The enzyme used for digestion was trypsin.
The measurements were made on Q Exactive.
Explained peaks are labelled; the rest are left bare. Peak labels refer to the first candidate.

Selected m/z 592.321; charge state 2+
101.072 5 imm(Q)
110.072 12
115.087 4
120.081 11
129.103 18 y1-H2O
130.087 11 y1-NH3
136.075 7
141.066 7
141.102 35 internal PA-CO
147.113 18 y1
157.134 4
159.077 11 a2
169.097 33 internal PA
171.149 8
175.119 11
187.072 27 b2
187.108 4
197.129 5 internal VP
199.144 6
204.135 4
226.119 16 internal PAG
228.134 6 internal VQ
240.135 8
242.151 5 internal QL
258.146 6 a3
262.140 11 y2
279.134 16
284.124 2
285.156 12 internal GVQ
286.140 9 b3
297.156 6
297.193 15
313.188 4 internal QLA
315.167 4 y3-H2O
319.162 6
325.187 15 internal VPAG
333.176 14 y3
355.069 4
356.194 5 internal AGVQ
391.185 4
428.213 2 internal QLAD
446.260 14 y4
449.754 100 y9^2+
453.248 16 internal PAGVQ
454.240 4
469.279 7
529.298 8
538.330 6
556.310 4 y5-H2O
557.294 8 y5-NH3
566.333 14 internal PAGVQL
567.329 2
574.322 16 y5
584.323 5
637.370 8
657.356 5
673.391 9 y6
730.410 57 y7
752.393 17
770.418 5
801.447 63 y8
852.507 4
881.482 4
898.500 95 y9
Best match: ADVPAGVQLADK
Assignment confidence: 99%
Calculated mass: 1182.6245 Da; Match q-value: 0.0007; Precursor neutral mass: 1182.627 Da; Specificity: one end was not made by the enzyme